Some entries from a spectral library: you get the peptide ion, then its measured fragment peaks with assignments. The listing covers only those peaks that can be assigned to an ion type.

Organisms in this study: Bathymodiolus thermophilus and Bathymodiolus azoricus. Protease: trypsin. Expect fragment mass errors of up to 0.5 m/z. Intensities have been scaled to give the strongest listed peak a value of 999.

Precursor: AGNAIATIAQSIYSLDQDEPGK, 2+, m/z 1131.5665
673.40; 125 "y6"
694.47; 201 "b8-H2O"
788.39; 471 "y7"
789.54; 146 "y7 iso1"
901.58; 308 "y8"
911.57; 140 "b10"
980.64; 178 "b11-H2O"
988.49; 999 "y9"
989.49; 356 "y9 iso1"
1093.61; 362 "b12-H2O"
1151.56; 762 "y10"
1152.55; 537 "y10 iso1"
1256.70; 112 "b13-H2O"
1257.71; 142 "b13-NH3"
1258.66; 123 "b13-NH3 iso1"
1264.63; 360 "y11"
1265.61; 186 "y11 iso1"
1274.78; 350 "b13"
1275.79; 160 "b13 iso1"
1351.66; 596 "y12"
1352.79; 379 "y12 iso1"
1456.87; 132 "b15-H2O"
1457.84; 250 "b15-NH3"
1479.87; 280 "y13"
1480.87; 232 "y13 iso1"
1550.83; 991 "y14"
1551.86; 678 "y14 iso1"
1765.06; 130 "y16"
1945.01; 114 "b19-NH3"
1962.07; 714 "b19"
1963.01; 352 "b19 iso1"
Conf.: 99%

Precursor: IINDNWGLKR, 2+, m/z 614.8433
175.23; 28 "y1"
199.17; 127 "a2"
227.25; 94 "b2"
303.43; 73 "y2"
387.58; 128 "y6 2+"
456.30; 103 "b4"
457.48; 30 "b4 iso1"
473.39; 175 "y4"
474.43; 45 "y4 iso1"
501.95; 999 "y8 2+"
558.51; 537 "y9 2+"
570.35; 32 "b5"
606.07; 537 "precursor-H2O 2+"
659.48; 132 "y5"
773.58; 446 "y6"
774.57; 151 "y6 iso1"
796.48; 33 "b7-NH3"
871.54; 45 "y7-NH3"
888.57; 186 "y7"
889.55; 88 "y7 iso1"
909.52; 34 "b8-NH3"
984.50; 53 "y8-H2O"
985.57; 215 "y8-NH3"
986.51; 109 "y8-NH3 iso1"
1002.57; 692 "y8"
1003.55; 331 "y8 iso1"
1054.57; 42 "b9"
Conf.: 99%

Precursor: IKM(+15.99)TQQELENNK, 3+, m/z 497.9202
375.35; 126 "y3"
438.16; 547 "y7 2+ or b7 2+"
462.41; 88 "a4"
504.35; 461 "y4"
505.36; 129 "y4 iso1"
617.35; 999 "y5"
625.87; 270 "y10 2+"
689.85; 395 "y11 2+"
746.55; 422 "y6 or b6"
874.63; 214 "y7"
Conf.: 99%

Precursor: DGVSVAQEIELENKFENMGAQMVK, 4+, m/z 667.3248
505.36; 999 "y4"
506.33; 334 "y4 iso1"
633.38; 831 "y6"
634.57; 189 "y6 iso1"
763.69; 425 "y13 2+"
799.24; 375 "y21 3+"
820.11; 267 "y14 2+"
830.60; 963 "b15 2+"
878.47; 128 "y8"
884.46; 176 "y15 2+"
895.25; 182 "b16 2+"
952.20; 670 "b17 2+"
1028.55; 172 "b10"
1081.67; 171 "b20 2+"
Conf.: 99%